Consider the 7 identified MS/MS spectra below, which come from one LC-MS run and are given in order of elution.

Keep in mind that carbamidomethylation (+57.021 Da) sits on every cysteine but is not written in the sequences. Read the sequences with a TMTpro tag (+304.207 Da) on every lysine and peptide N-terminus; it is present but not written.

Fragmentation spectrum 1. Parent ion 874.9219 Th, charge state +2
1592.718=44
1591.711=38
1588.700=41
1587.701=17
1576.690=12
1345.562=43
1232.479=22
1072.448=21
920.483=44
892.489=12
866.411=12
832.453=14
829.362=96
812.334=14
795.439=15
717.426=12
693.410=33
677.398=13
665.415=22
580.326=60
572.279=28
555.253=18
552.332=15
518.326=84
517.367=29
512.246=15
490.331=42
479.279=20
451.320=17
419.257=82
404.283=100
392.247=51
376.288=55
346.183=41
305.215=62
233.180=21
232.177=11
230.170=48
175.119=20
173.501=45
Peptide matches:
* VLCGGEPCPENGR (0.99)
Mods: only the fixed ones
Explained peaks:
m/z 175.119: y1 +R
m/z 346.183: y3 +NG
m/z 572.279: y5 +PE
m/z 829.362: y7 +PC
m/z 1072.448: y10 +GGE
m/z 1232.479: y11 +C
m/z 1345.562: y12 +L
m/z 404.283: b1 +V
m/z 517.367: b2 +L
m/z 677.398: b3 +C
m/z 920.483: b6 +GGE
m/z 555.253: y5-NH3
m/z 812.334: y7-NH3
m/z 376.288: a1
m/z 892.489: a6
m/z 866.411: precursor-NH3^2+
m/z 305.215: tag ion

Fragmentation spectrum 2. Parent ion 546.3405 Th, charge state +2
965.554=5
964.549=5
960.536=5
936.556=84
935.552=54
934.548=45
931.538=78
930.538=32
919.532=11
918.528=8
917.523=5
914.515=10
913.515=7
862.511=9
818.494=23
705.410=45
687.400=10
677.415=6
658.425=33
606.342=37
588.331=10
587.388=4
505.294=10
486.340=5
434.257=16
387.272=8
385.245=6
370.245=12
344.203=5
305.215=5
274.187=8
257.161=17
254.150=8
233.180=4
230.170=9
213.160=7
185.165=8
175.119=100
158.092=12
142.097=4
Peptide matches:
* EATVLVR (0.99)
Mods: only the fixed ones
Explained peaks:
m/z 175.119: y1 +R
m/z 274.187: y2 +V
m/z 387.272: y3 +L
m/z 486.340: y4 +V
m/z 587.388: y5 +T
m/z 658.425: y6 +A
m/z 434.257: b1 +E
m/z 505.294: b2 +A
m/z 606.342: b3 +T
m/z 705.410: b4 +V
m/z 818.494: b5 +L
m/z 158.092: y1-NH3
m/z 257.161: y2-NH3
m/z 370.245: y3-NH3
m/z 588.331: b3-H2O
m/z 687.400: b4-H2O
m/z 677.415: a4
m/z 185.165: internal VL-CO
m/z 213.160: internal VL
m/z 385.245: internal ATVL
m/z 305.215: tag ion

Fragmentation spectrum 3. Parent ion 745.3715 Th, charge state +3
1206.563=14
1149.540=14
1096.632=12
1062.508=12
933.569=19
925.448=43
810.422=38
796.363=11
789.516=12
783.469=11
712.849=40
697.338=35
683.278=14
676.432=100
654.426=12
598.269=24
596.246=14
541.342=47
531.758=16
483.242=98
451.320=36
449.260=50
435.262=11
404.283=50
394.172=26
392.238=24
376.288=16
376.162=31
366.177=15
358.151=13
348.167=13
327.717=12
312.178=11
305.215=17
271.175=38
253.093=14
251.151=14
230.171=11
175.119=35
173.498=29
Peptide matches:
* VHLENMGSHDIVDGNHR (0.99)
Mods: only the fixed ones
Explained peaks:
m/z 175.119: y1 +R
m/z 312.178: y2 +H
m/z 483.242: y4 +GN
m/z 598.269: y5 +D
m/z 697.338: y6 +V
m/z 810.422: y7 +I
m/z 925.448: y8 +D
m/z 1062.508: y9 +H
m/z 531.758: y9^2+
m/z 1149.540: y10 +S
m/z 1206.563: y11 +G
m/z 404.283: b1 +V
m/z 541.342: b2 +H
m/z 271.175: b2^2+
m/z 654.426: b3 +L
m/z 327.717: b3^2+
m/z 783.469: b4 +E
m/z 392.238: b4^2+
m/z 449.260: b5^2+ +N
m/z 712.849: b10^2+
m/z 376.288: a1
m/z 251.151: internal HL
m/z 253.093: internal HD
m/z 366.177: internal HDI
m/z 305.215: tag ion

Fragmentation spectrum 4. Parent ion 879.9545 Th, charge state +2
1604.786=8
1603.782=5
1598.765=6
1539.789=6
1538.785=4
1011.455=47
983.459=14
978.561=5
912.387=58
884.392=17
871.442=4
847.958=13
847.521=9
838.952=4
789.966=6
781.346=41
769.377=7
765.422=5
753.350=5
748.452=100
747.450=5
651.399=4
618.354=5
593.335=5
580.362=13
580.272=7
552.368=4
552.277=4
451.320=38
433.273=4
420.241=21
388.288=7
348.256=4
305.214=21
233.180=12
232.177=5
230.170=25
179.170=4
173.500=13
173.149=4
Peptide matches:
* DCSNMVPAEK (0.99)
Mods: only the fixed ones
Explained peaks:
m/z 451.320: y1 +K
m/z 580.362: y2 +E
m/z 651.399: y3 +A
m/z 748.452: y4 +P
m/z 847.521: y5 +V
m/z 978.561: y6 +M
m/z 420.241: b1 +D
m/z 580.272: b2 +C
m/z 781.346: b4 +SN
m/z 912.387: b5 +M
m/z 1011.455: b6 +V
m/z 552.277: a2
m/z 753.350: a4
m/z 884.392: a5
m/z 983.459: a6
m/z 871.442: precursor-NH3^2+
m/z 305.214: tag ion

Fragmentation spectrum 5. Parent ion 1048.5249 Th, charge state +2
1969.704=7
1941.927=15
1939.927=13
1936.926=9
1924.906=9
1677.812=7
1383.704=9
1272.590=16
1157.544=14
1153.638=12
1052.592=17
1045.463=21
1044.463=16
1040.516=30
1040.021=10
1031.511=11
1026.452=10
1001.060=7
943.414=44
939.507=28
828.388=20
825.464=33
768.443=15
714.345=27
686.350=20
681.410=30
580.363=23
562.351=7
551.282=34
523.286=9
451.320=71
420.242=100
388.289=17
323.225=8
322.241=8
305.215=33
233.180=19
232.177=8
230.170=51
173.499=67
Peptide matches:
* DMYNDTLNGSTEK (0.99)
Mods: only the fixed ones
Explained peaks:
m/z 451.320: y1 +K
m/z 580.363: y2 +E
m/z 681.410: y3 +T
m/z 768.443: y4 +S
m/z 825.464: y5 +G
m/z 939.507: y6 +N
m/z 1052.592: y7 +L
m/z 1153.638: y8 +T
m/z 420.242: b1 +D
m/z 551.282: b2 +M
m/z 714.345: b3 +Y
m/z 828.388: b4 +N
m/z 943.414: b5 +D
m/z 1044.463: b6 +T
m/z 1157.544: b7 +L
m/z 562.351: y2-H2O
m/z 1026.452: b6-H2O
m/z 523.286: a2
m/z 686.350: a3
m/z 1040.021: precursor-NH3^2+
m/z 305.215: tag ion
m/z 1045.463: b6 isotope

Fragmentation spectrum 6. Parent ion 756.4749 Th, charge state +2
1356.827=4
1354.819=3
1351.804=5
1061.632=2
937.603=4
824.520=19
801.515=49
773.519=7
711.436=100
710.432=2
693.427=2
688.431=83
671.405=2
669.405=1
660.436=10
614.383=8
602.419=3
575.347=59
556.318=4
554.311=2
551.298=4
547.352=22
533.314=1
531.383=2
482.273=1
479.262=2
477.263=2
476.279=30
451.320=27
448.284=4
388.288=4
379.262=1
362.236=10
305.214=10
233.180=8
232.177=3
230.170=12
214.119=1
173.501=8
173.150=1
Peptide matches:
* GNVIIPYK (0.99)
Mods: only the fixed ones
Explained peaks:
m/z 451.320: y1 +K
m/z 614.383: y2 +Y
m/z 711.436: y3 +P
m/z 824.520: y4 +I
m/z 937.603: y5 +I
m/z 362.236: b1 +G
m/z 476.279: b2 +N
m/z 575.347: b3 +V
m/z 688.431: b4 +I
m/z 801.515: b5 +I
m/z 1061.632: b7 +PY
m/z 693.427: y3-H2O
m/z 671.405: b4-NH3
m/z 448.284: a2
m/z 547.352: a3
m/z 660.436: a4
m/z 773.519: a5
m/z 214.119: internal NV
m/z 305.214: tag ion

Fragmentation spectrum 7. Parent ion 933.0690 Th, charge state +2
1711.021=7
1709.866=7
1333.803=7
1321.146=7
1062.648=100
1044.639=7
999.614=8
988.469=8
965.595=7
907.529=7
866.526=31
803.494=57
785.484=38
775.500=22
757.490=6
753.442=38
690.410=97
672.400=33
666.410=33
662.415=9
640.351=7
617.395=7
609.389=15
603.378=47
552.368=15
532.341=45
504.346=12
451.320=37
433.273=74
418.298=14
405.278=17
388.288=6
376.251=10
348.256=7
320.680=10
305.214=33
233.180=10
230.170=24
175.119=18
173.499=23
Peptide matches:
* QVASIPVLSGGTK (0.99)
Mods: only the fixed ones
Explained peaks:
m/z 451.320: y1 +K
m/z 552.368: y2 +T
m/z 609.389: y3 +G
m/z 666.410: y4 +G
m/z 753.442: y5 +S
m/z 866.526: y6 +L
m/z 965.595: y7 +V
m/z 1062.648: y8 +P
m/z 1333.803: y11 +ASI
m/z 433.273: b1 +Q
m/z 532.341: b2 +V
m/z 603.378: b3 +A
m/z 690.410: b4 +S
m/z 803.494: b5 +I
m/z 999.614: b7 +PV
m/z 1044.639: y8-H2O
m/z 672.400: b4-H2O
m/z 785.484: b5-H2O
m/z 405.278: a1
m/z 504.346: a2
m/z 662.415: a4
m/z 775.500: a5
m/z 305.214: tag ion

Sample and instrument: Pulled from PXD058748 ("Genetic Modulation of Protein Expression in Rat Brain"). Origin (species): Rattus norvegicus. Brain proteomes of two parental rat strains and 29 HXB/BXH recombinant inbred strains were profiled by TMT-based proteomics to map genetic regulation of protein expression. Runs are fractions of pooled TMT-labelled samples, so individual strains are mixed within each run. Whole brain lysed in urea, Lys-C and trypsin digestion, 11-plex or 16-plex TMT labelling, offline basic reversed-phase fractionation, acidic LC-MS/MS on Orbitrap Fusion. Experimental condition: material: whole brain. Proteolysis was carried out with trypsin. The instrument in this experiment was Orbitrap Fusion; ions were fragmented by HCD.